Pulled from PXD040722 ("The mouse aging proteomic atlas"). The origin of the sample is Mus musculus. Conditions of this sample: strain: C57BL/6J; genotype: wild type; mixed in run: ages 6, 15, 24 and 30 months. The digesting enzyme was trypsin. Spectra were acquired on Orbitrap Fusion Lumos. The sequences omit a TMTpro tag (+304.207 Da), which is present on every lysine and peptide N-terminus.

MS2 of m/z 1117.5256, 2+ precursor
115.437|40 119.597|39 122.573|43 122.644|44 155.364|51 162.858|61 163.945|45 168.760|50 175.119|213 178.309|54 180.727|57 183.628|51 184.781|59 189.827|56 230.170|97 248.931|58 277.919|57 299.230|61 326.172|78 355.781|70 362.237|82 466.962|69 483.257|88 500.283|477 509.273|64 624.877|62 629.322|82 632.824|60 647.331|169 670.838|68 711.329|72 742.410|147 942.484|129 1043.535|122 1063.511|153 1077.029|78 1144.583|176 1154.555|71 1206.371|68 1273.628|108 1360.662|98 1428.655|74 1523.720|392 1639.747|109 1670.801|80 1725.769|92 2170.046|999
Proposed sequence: GM[Oxidation]SDYSETTAEIEPVER, probability 0.99
Modifications: oxidation on M2
Elemental formula: C87[13C]7H149N21[15N]2O37S
Precursor error: -0.6 ppm
Explained intensity: 47%
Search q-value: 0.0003
Protein match: Titin (Ttn, A2ASS6)
Taxon: Mus musculus
Observed mass: 2233.037 Da
Fragment annotation: y4 500.283; y13 1523.720; y1 175.119; y10 1144.583; b4-64 647.331; y6 742.410; y8 942.484; y9 1043.535; y11 1273.628; y12 1360.662; y15 1725.769; y4-17 483.257; y5 629.322; b1 362.237; EPV internal 326.172; b4 711.329; b2 509.273